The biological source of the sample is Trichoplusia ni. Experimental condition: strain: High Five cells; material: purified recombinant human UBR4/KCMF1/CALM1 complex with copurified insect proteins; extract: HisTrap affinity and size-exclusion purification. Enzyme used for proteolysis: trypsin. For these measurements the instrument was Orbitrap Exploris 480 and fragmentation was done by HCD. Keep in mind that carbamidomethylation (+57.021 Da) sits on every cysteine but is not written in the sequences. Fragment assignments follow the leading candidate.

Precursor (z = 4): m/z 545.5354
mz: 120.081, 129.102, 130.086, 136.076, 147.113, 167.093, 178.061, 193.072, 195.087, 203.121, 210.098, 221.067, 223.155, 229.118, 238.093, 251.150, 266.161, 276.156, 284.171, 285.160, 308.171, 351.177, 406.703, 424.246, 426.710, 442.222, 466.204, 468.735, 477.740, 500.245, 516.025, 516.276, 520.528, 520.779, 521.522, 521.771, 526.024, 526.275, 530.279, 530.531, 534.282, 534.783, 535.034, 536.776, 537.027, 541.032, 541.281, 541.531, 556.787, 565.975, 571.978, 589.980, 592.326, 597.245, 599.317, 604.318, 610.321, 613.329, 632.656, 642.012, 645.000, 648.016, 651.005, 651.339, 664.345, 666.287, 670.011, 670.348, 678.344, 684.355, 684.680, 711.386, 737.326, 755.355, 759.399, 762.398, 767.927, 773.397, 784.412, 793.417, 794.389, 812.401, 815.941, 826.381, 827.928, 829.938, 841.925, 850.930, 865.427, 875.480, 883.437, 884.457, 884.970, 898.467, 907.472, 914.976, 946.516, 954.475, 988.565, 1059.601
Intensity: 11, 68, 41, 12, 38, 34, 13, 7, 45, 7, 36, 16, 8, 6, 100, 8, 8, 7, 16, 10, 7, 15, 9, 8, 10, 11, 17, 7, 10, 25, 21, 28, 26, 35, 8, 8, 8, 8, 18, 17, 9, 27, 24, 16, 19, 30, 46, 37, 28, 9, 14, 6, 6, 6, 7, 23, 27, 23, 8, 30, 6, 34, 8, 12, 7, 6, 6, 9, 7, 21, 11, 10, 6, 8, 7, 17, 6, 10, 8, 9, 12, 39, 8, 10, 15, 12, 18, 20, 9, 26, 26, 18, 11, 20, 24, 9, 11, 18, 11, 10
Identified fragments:
147.113  y1
284.171  y2
285.160  y4++
812.401  y7
406.703  y7++
883.437  y8
442.222  y8++
954.475  y9
477.740  y9++
534.282  y10++
571.978  y15+++
914.976  y16++
610.321  y16+++
648.016  y17+++
520.528  y18++++
238.093  b2
351.177  b3
466.204  b4
597.245  b5
426.710  b7++
500.245  b8++
556.787  b9++
613.329  b10++
632.656  b17+++
678.344  b18+++
129.102  y1-H2O
130.086  y1-NH3
266.161  y2-H2O
276.156  y4-H2O++
794.389  y7-H2O
865.427  y8-H2O
468.735  y9-H2O++
604.318  b10-H2O++
210.098  a2
541.032  precursor-H2O++++
541.281  precursor-NH3++++
223.155  internal-HL-CO
229.118  internal-LD
251.150  internal-HL
120.081  F immonium
520.779  y18++++ 13C
541.531  precursor-NH3++++ 13C
Possible peptides:
#1 (+43.01)-GHLDMVRFLLAAGADREHK	likely
Precursor neutral mass: 2178.112 Da